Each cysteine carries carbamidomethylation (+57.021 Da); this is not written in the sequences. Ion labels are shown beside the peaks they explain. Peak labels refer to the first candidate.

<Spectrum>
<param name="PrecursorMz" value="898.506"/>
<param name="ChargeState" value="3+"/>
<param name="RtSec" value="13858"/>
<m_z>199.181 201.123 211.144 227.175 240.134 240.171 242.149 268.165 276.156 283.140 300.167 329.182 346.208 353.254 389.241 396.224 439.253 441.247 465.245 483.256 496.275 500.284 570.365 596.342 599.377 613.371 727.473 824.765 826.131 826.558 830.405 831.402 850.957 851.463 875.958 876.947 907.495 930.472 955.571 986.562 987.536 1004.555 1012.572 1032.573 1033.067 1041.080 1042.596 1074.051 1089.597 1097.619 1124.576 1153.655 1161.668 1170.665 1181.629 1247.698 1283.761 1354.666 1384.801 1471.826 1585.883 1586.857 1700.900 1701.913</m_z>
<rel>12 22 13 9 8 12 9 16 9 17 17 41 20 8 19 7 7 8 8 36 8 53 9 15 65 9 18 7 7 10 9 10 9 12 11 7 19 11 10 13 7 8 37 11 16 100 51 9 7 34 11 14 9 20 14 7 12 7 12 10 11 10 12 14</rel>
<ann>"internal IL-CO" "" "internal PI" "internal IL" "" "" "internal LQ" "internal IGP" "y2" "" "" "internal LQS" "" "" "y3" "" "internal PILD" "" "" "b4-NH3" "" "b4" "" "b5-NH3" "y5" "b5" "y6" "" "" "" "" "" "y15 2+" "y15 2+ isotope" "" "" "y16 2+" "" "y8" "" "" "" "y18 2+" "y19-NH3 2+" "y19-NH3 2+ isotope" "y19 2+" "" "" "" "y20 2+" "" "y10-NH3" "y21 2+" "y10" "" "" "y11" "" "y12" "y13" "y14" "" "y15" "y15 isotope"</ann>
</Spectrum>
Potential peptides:
- [Carbamyl]-SLQKIGPILDNSTLQSEVKPILEK (likely)
- SLQK[Carbamyl]IGPILDNSTLQSEVKPILEK (long shot)
Too few site-determining ions to place the modification firmly.
Source protein: Serine/threonine-protein phosphatase 2A 65 kDa regulatory subunit A alpha isoform (PPP2R1A, P30153) | Taxon: Homo sapiens | Measured neutral mass: 2692.496 Da

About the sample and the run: Sample: Homo sapiens. Experimental condition: strain: LoVo. The proteins underwent trypsin digestion. Precursor fragmentation: HCD.